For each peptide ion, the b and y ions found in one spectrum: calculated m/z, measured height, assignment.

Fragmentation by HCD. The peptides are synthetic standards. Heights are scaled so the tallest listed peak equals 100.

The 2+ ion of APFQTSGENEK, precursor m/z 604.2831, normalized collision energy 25
147.113[5.1] y1
169.097[21.7] b2
276.155[2.4] y2
316.166[11.4] b3
332.151[0.2] y6²⁺
390.198[5.5] y3
444.224[15.2] b4
446.704[1.8] y8²⁺
519.241[1.3] y4
520.238[17.4] y9²⁺
545.272[7.0] b5
568.765[100.0] y10²⁺
576.262[9.5] y5
632.304[1.9] b6
663.294[22.4] y6
689.325[0.6] b7
764.342[43.7] y7
818.368[3.4] b8
892.401[20.9] y8
932.411[1.7] b9
1039.469[29.1] y9
1061.453[3.5] b10
1136.522[1.3] y10

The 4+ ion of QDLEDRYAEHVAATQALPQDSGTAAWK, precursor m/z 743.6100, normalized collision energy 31
147.113[26.0] y1
159.094[24.2] imm(W)
244.093[13.7] b2
333.192[30.8] y2
357.177[8.9] b3
404.229[17.2] y3
475.266[12.7] y4
530.757[100.0] y10²⁺
533.918[7.1] b14³⁺
576.314[7.0] y5
629.278[95.6] b10²⁺
633.336[13.7] y6
678.813[56.8] b11²⁺
714.331[66.9] b12²⁺
720.367[26.0] y7
749.850[47.9] b13²⁺
800.374[48.8] b14²⁺
835.394[49.4] y8
864.403[44.6] b15²⁺
899.921[54.4] b16²⁺
920.411[5.5] b7
956.463[6.5] b17²⁺
963.453[18.9] y9
991.448[9.7] b8
1060.506[91.2] y10
1120.491[20.5] b9
1257.549[7.6] b10

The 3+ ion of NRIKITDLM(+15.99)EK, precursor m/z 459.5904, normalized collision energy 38
147.113[21.2] y1
212.099[3.1] y3²⁺
271.151[53.0] b2
276.155[14.3] y2
313.211[17.7] b5²⁺
363.735[2.8] b6²⁺
384.235[23.3] b3
421.248[8.6] b7²⁺
423.191[17.4] y3
477.790[2.4] b8²⁺
512.330[100.0] b4
536.275[15.9] y4
625.414[6.0] b5
651.302[13.3] y5
726.462[2.4] b6
752.349[15.7] y6
841.489[8.5] b7
865.434[1.6] y7
954.573[1.3] b8

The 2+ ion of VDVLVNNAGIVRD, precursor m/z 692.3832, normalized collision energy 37
134.045[1.1] y1
215.103[59.2] b2
290.146[10.1] y2
314.171[83.8] b3
389.214[12.6] y3
427.255[17.6] b4
502.298[3.9] y4
526.324[1.4] b5
559.320[26.1] y5
630.357[21.2] y6
640.366[1.3] b6
744.400[24.7] y7
858.443[100.0] y8
957.511[82.6] y9
1070.595[36.9] y10
1169.664[7.0] y11
1284.691[3.8] y12

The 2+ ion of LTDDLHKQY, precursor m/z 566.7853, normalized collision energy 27
182.081[12.5] y1
215.139[49.7] b2
310.140[15.3] y2
330.166[5.4] b3
402.206[6.8] y6²⁺
412.219[2.6] b7²⁺
438.235[31.5] y3
445.193[19.4] b4
459.719[36.5] y7²⁺
476.248[71.8] b8²⁺
510.243[91.5] y8²⁺
558.277[77.8] b5
575.294[35.4] y4
688.378[21.7] y5
695.336[22.5] b6
803.405[20.0] y6
823.431[34.4] b7
918.432[100.0] y7
951.489[10.1] b8
1019.479[58.3] y8

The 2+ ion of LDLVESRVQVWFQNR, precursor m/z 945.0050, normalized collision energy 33
175.119[13.4] y1
229.118[6.3] b2
289.162[1.8] y2
342.202[12.8] b3
417.220[2.7] y3
441.271[1.9] b4
564.289[4.2] y4
660.352[32.1] y10²⁺
750.368[11.2] y5
774.408[2.4] y12²⁺
813.446[3.3] b7
830.950[100.0] y13²⁺
849.437[6.8] y6
912.515[1.9] b8
977.495[9.0] y7
1040.573[4.4] b9
1076.564[8.9] y8
1139.642[6.8] b10
1325.721[6.9] b11
1472.790[2.5] b12
1714.891[2.6] b14